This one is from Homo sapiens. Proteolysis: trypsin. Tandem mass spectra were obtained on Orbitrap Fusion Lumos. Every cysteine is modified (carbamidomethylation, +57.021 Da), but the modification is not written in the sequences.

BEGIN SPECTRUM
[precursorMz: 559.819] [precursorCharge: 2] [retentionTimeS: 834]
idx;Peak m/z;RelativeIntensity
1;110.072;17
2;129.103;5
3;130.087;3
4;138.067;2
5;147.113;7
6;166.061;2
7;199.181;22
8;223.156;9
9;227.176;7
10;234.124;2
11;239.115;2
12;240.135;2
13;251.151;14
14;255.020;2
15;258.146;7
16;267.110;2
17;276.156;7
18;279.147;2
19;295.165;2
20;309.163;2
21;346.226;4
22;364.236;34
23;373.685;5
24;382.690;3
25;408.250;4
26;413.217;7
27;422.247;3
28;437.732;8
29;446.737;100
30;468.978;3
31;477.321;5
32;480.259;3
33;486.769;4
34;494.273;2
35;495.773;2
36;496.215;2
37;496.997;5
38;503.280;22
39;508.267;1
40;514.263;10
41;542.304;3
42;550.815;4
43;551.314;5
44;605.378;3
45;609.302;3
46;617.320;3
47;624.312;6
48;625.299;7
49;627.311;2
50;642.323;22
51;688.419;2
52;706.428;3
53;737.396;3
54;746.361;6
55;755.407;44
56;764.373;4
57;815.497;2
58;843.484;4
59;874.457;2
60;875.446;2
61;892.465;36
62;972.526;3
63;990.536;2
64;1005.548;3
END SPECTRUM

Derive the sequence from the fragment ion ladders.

The neutral mass of the precursor (m/z 559.819, 2+) is 1117.623 Da.

y ladder as read from the C-terminus, with water plus a proton (19.018) as the base:
y1 147.113: +128.095 = K
y2 276.156: +129.043 = E
y3 413.217: +137.061 = H
y4 514.263: +101.046 = T
y5 642.323: +128.060 = Q
y6 755.407: +113.084 = L/I
y7 892.465: +137.058 = H
y8 1005.548: +113.083 = L/I
MH+ minus the last y ion: 113.08 = L/I

The b-ion series, read from the N-terminus, with a start of 1.007 (one proton):
b2 227.176: +226.169 = perhaps L/I + L/I
b3 364.236: +137.060 = H
b4 477.321: +113.085 = L/I
b5 605.378: +128.057 = Q
b6 706.428: +101.050 = T
b7 843.484: +137.056 = H
b8 972.526: +129.042 = E
Spacing between the final b ion and MH+ minus water: 128.09 = K

Matched to ILHIQTHEK, 1117.624 Da calc. Caveat: nothing in these steps tells L from I.

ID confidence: 0.99
Labelled peaks: 147.113 is y1; 276.156 is y2; 413.217 is y3; 514.263 is y4; 642.323 is y5; 755.407 is y6; 892.465 is y7; 446.737 is y7^2; 1005.548 is y8; 503.280 is y8^2; 227.176 is b2; 364.236 is b3; 477.321 is b4; 605.378 is b5; 706.428 is b6; 843.484 is b7; 422.247 is b7^2; 972.526 is b8; 486.769 is b8^2; 129.103 is y1-18; 130.087 is y1-17; 258.146 is y2-18; 624.312 is y5-18; 625.299 is y5-17; 737.396 is y6-18; 874.457 is y7-18; 875.446 is y7-17; 437.732 is y7-18^2; 494.273 is y8-18^2; 346.226 is b3-18; 688.419 is b6-18; 199.181 is a2; 815.497 is a7; 550.815 is precursor-18^2; 551.314 is precursor-17^2; 223.156 is int. LH-28; 239.115 is int. TH; 251.151 is int. LH; 267.110 is int. HE; 480.259 is int. HIQT; 496.215 is int. QTHE; 110.072 is imm H